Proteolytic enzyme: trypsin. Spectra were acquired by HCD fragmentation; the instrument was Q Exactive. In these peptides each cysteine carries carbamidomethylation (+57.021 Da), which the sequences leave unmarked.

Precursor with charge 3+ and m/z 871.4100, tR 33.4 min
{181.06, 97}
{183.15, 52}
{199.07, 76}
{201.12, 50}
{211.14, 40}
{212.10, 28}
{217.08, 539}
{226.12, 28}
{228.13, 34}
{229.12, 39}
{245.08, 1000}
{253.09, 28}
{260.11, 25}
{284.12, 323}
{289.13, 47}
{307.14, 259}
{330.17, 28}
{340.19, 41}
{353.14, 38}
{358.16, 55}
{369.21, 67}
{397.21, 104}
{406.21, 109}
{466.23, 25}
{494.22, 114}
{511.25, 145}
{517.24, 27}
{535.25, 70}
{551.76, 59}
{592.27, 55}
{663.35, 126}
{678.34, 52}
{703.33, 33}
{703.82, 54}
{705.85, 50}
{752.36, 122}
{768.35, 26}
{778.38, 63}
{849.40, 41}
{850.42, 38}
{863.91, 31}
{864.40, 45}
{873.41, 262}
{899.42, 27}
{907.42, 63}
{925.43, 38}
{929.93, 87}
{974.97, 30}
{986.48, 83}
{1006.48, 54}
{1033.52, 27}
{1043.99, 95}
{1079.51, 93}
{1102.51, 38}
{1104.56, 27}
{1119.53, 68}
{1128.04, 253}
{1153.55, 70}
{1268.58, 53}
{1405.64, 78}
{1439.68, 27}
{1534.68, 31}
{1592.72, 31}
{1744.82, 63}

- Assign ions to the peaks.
  y2+ +CK 307.14
y3+ +V 406.21
y4+ +E 535.25
y5+ +K 663.35
y6+ +D 778.38
y7+ +E 907.42
y8+ +V 1006.48
y9+ +F 1153.55
y10+ +D 1268.58
y11+ +H 1405.64
y11++ 703.33
y12+ +E 1534.68
y14+ +PL 1744.82
y15++ +N 929.93
y16++ +L 986.48
y17++ +D 1043.99
y18++ +A 1079.51
y19++ +P 1128.04
y19+++ 752.36
b2+ +DE 245.08
b3+ +L 358.16
y2-H2O+ 289.13
y4-H2O+ 517.24
y14-H2O++ 863.91
y14-NH3++ 864.40
y19-NH3++ 1119.53
a2+ 217.08
a3+ 330.17
int LP-CO 183.15
int DL-CO 201.12
int LP 211.14
int NP 212.10
int LN 228.13
int DL 229.12
int HD 253.09
int VC 260.11
int PAD 284.12
int ELP 340.19
int LPAD 397.21
int PADLN 511.25
int PLEHD 592.27
y11++ M+1 703.82

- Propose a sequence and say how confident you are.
  DELPADLNPLEHDFVEDKEVCK
Confidence in the match: 99%
Runners-up: none close